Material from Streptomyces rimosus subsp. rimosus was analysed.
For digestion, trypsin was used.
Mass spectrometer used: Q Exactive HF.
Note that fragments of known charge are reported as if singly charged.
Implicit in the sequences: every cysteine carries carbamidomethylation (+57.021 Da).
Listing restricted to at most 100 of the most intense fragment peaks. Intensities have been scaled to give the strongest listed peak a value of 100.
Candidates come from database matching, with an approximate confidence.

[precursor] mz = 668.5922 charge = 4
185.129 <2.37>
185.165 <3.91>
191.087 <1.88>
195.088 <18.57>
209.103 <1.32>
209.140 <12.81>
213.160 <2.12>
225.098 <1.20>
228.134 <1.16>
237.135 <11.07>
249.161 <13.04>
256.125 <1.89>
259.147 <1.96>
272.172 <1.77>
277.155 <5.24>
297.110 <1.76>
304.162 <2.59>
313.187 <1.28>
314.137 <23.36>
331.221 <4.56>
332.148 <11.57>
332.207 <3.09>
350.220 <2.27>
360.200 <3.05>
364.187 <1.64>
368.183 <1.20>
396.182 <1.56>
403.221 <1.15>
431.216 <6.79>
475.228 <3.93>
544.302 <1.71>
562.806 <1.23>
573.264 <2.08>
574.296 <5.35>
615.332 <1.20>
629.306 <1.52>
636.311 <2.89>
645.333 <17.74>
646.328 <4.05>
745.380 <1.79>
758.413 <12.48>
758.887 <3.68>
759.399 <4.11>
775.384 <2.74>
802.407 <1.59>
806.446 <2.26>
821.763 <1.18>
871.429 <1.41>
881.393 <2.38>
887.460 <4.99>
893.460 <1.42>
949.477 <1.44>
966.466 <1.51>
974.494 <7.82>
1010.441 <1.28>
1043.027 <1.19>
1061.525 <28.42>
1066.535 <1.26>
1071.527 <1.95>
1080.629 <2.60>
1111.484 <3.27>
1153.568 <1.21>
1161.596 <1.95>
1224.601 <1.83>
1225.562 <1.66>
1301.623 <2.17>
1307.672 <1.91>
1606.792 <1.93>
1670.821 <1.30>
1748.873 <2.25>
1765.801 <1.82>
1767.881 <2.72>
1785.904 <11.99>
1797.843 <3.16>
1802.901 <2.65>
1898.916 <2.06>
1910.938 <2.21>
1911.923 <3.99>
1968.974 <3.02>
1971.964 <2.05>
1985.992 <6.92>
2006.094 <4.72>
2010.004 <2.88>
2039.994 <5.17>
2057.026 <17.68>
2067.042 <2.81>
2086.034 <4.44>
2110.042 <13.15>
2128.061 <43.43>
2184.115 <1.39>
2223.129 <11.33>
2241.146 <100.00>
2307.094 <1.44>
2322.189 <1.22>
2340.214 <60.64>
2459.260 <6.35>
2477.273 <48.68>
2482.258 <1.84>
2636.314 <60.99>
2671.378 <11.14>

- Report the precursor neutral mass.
  That works out to 2670.340 Da: (m/z − 1.00728) × 4.

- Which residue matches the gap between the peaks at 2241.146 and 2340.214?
  The gap equals 99.068 and corresponds to valine (V), which has a residue mass of 99.068.

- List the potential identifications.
  GHHVIAAAENRPQMTGLIEEADRR
Assignment confidence: 0.99

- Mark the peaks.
  2241.146 = y(20) | 2340.214 = y(21) | 2477.273 = y(22) | 2128.061 = y(19) | 314.137 = b(3)-H2O | 195.088 = b(2) | 2057.026 = y(18) | 2110.042 = y(19)-H2O | 209.140 = internal HV-CO | 1785.904 = y(15) | 332.148 = b(3) | 2223.129 = y(20)-H2O | 237.135 = internal HV | 1985.992 = y(17) | 431.216 = b(4) | 2459.260 = y(22)-H2O | 2039.994 = y(18)-NH3 | 331.221 = y(2) | 646.328 = y(5) | 185.165 = internal VI-CO | 1968.974 = y(17)-NH3 | 185.129 = internal IA | 350.220 = internal HVI | 213.160 = internal VI | 259.147 = y(4)++ | 1161.596 = y(21)-H2O++ | 1307.672 = y(23)++ | 544.302 = b(5) | 629.306 = y(5)-NH3 | 893.460 = y(15)++ | 871.429 = y(7)-NH3 | 1670.821 = b(16) | 2322.189 = y(21)-H2O | 615.332 = b(6) | 403.221 = a(4)

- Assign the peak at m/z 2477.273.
  The signal at m/z 2477.273 is annotated y(22): the last 22 residues (HVIAAAENRPQMTGLIEEADRR), charge 1+.

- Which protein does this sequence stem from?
  Diacetyl reductase [(S)-acetoin forming] (budC2, A0ABY3ZG35), residues 28 to 51.

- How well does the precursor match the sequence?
  theoretical_mz=668.5925; error=-0.4 ppm.

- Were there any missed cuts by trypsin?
  The missed-cleavage count is 1, with no cut after R23.